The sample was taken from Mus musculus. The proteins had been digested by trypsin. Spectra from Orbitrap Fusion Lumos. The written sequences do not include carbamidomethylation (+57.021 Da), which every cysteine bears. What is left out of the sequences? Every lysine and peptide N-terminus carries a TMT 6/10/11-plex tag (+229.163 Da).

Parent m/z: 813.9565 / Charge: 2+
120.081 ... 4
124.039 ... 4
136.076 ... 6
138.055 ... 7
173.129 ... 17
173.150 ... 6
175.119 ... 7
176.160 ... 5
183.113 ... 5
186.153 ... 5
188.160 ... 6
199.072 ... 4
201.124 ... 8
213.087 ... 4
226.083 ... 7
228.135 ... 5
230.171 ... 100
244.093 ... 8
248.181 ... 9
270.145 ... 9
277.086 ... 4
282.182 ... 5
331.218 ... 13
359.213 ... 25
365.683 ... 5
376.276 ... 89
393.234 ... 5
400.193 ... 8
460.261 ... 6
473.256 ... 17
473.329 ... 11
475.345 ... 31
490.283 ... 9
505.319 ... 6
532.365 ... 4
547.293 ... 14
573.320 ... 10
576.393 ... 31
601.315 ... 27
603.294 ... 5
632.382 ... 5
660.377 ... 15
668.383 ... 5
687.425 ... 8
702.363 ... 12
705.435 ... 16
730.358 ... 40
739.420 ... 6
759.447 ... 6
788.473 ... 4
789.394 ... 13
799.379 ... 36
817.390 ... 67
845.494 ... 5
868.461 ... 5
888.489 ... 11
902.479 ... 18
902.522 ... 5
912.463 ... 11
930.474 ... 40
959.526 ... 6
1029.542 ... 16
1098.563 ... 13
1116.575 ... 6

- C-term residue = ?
  The residue is lysine (K).

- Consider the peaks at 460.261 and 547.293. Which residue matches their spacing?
  Measured gap 87.032 versus residue mass 87.032: a match to serine (S).

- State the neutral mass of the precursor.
  Result 1625.898 Da; calc: (m/z − 1.00728) × 2.

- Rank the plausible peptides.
  ETSLVEAYEK, probability 99%

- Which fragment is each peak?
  {"intact tag": 230.171, "y1": 376.276, "b1": 359.213, "b4": 660.377, "b3": 547.293, "a1": 331.218, "b6": 888.489, "b7": 959.526, "immonium Y": 136.076, "b5": 759.447, "y2": 505.319, "y4": 739.420, "b2": 460.261, "y5": 868.461, "y3": 668.383, "a4": 632.382}
Another precursor seems to contribute: ENQESLVSLNEGGM[+15.9949]ETVK (3+, m/z 813.42): b2 473.256, y2 475.345, y3 576.393, b3 601.315, y4 705.435, b4 730.358, b5 817.390, b6 930.474, b7 1029.542, b8 1116.575